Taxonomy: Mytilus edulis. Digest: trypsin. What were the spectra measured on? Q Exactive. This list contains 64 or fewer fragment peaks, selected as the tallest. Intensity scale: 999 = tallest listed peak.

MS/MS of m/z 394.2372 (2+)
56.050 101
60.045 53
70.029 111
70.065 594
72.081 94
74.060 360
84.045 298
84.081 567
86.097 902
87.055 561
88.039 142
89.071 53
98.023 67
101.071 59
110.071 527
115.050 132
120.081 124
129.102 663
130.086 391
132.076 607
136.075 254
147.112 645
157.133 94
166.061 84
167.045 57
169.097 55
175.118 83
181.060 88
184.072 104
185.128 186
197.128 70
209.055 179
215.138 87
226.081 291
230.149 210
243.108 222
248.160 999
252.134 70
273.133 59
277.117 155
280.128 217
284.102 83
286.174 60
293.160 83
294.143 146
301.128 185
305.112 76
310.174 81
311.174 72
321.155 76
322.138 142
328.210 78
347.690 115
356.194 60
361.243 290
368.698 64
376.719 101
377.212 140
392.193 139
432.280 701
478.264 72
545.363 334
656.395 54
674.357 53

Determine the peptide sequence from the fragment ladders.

The neutral mass of the precursor (m/z 394.2372, 2+) is 786.460 Da.

y series, read from the C-terminus, starting from water plus a proton (19.018):
y1 147.112: +128.094 = K
y2 248.160: +101.048 = T
y3 361.243: +113.083 = L/I
y4 432.280: +71.037 = A
y5 545.363: +113.083 = L/I
Step from the final y ion to the whole peptide (MH+): 242.10 = a gap that could be N + Q

b series read N-terminus first; origin at a proton (1.007):
b2 243.108: +242.101 = a gap that could be N + Q
b3 356.194: +113.086 = L/I

Result: [242.101]LALTK, incomplete where a mass is shown. Read L as L or I.

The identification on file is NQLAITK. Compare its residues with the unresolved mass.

- NQ: calculated 242.102, observed 242.101
The whole peptide comes to 786.460 Da, against 786.460 measured.

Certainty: 99%
Assignments: 74.060: T immonium | 84.045: Q-NH3 immonium | 84.081: K-NH3 immonium | 86.097: L/I immonium | 87.055: a1+ | 101.071: Q immonium | 129.102: y1-H2O+ | 130.086: y1-NH3+ | 147.112: y1+ | 157.133: internal LA-CO | 185.128: internal LA | 197.128: internal IT-H2O | 215.138: internal IT | 226.081: b2-NH3+ | 230.149: y2-H2O+ | 243.108: b2+ | 248.160: y2+ | 286.174: internal AIT | 328.210: y6-H2O++ | 356.194: b3+ | 361.243: y3+ | 432.280: y4+ | 545.363: y5+ | 656.395: y6-NH3+